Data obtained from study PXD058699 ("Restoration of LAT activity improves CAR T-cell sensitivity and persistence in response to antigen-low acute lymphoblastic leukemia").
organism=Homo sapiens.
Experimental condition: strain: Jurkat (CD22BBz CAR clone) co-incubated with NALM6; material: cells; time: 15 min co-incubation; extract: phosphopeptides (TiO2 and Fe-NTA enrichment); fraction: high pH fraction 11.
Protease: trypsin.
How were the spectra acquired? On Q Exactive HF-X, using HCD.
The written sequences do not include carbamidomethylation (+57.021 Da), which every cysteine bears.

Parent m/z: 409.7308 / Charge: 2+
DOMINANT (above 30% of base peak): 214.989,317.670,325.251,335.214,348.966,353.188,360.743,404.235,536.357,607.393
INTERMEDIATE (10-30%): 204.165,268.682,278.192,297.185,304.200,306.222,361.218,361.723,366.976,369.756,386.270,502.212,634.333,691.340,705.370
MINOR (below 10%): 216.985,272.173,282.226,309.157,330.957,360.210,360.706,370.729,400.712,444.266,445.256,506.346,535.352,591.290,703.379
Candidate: LAK[+4.0251]S[+79.9663]PGR[+6.0201]
Match confidence: 0.99
Alternative assignments: nothing close
Modified residues: a SILAC label on K3, phosphorylation on S4 and a heavy SILAC label on R7
Intensity explained: 54%
Bond coverage: 4 of 6
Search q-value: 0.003
Source protein: Suppressor of SWI4 1 homolog (PPAN, Q9NQ55)
Species: Homo sapiens
Measured neutral mass: 817.447 Da
Order not shown by the fragments: P5-R7
Fragment ions:
335.214 y3
502.212 y4
634.333 y5
317.670 y5^2
705.370 y6
353.188 y6^2
404.235 y4-98
536.357 y5-98
268.682 y5-98^2
309.157 y5-17^2
607.393 y6-98
304.200 y6-98^2
386.270 b4-98
360.743 p-98^2
204.165 int. AK[+4.0251]